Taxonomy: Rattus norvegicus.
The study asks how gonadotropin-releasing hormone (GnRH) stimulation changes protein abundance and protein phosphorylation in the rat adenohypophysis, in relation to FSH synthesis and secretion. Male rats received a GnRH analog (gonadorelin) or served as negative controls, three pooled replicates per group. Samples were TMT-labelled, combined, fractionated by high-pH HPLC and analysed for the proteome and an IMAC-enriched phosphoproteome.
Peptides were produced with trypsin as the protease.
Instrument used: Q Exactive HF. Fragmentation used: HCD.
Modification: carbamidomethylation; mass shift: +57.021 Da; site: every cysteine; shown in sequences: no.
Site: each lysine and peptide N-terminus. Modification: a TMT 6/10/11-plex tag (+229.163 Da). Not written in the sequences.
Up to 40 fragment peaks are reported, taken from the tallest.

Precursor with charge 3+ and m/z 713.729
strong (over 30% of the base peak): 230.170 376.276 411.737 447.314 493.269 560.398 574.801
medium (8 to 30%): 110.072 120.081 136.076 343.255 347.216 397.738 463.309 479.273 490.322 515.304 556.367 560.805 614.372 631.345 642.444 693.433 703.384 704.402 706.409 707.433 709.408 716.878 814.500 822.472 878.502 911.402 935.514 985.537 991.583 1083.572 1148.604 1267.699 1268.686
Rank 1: VNIHEYYLGNM(ox)LAK
Confidence in the match: very high, 99%
Elemental formula: C92[13C]8H157N21[15N]2O26S | Explained intensity: 71% | Backbone bonds with an ion: 10 of 13 | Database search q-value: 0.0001 | Taxon: Rattus norvegicus | Measured neutral mass: 2138.165 Da
Ion assignments:
110.072: immonium H
136.076: immonium Y
230.170: tag ion
347.216: b4(2+)
376.276: y1
411.737: b5(2+)
447.314: y2
493.269: b6(2+)
556.367: b3
560.398: y3
574.801: b7(2+)
631.345: b8(2+)
693.433: b4
707.433: y4
716.878: b10(2+)
814.500: y6-64
822.472: b5
878.502: y6
985.537: b6
991.583: y7
1148.604: b7